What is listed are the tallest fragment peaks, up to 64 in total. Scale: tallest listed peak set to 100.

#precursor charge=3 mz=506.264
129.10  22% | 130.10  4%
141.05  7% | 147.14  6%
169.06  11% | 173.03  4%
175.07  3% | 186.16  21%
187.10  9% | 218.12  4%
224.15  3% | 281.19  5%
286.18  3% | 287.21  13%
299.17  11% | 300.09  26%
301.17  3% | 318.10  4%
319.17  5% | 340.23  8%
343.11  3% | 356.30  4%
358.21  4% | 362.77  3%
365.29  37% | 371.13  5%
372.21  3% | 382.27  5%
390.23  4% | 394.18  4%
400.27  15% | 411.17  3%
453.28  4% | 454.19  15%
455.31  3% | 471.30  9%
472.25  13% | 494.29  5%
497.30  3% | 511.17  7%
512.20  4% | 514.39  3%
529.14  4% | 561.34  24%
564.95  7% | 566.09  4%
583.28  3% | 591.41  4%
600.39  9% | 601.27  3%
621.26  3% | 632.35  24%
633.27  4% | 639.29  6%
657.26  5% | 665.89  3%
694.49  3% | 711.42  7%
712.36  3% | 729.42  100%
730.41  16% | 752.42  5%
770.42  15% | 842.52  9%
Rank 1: EGMATGKIPAGNATAK
ID confidence: 0.99
Could also be: none close
Elemental formula: C63H109N19O22S | Explained intensity: 58% | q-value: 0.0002 | Protein: Tetratricopeptide repeat family protein (N4G62_09390, A0ABU5LQM0) | Residues: 304-319 | Measured neutral mass: 1515.770 Da | Stretches of unproven order: A4-T5, G6-K7, G11-N12
Identified fragments:
129.10  22% [y1-H2O] | 130.10  4% [?]
141.05  7% [?] | 147.14  6% [y1]
169.06  11% [b2-H2O] | 173.03  4% [?]
175.07  3% [?] | 186.16  21% [?]
187.10  9% [?] | 218.12  4% [y2]
224.15  3% [?] | 281.19  5% [?]
286.18  3% [?] | 287.21  13% [?]
299.17  11% [?] | 300.09  26% [b3-H2O]
301.17  3% [?] | 318.10  4% [b3]
319.17  5% [y3] | 340.23  8% [?]
343.11  3% [?] | 356.30  4% [?]
358.21  4% [?] | 362.77  3% [?]
365.29  37% [y8^2] | 371.13  5% [?]
372.21  3% [?] | 382.27  5% [?]
390.23  4% [y4] | 394.18  4% [?]
400.27  15% [?] | 411.17  3% [?]
453.28  4% [?] | 454.19  15% [?]
455.31  3% [?] | 471.30  9% [?]
472.25  13% [b5-H2O] | 494.29  5% [?]
497.30  3% [?] | 511.17  7% [?]
512.20  4% [?] | 514.39  3% [y11^2]
529.14  4% [?] | 561.34  24% [y6]
564.95  7% [?] | 566.09  4% [?]
583.28  3% [?] | 591.41  4% [?]
600.39  9% [?] | 601.27  3% [?]
621.26  3% [?] | 632.35  24% [y7]
633.27  4% [y7 iso1] | 639.29  6% [?]
657.26  5% [?] | 665.89  3% [y14^2]
694.49  3% [y15^2] | 711.42  7% [y8-H2O]
712.36  3% [?] | 729.42  100% [y8]
730.41  16% [y8 iso1] | 752.42  5% [?]
770.42  15% [b8-H2O] | 842.52  9% [y9]

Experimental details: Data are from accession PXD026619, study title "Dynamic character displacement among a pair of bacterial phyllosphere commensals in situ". The study covers Rhizobium sp. Leaf68 and Sphingomonas sp. Leaf257. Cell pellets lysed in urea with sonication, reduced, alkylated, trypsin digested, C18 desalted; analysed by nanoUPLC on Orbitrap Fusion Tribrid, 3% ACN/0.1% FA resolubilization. The proteins underwent trypsin digestion. Measured on Orbitrap Fusion (HCD). Expect fragment mass errors of up to 0.5 m/z.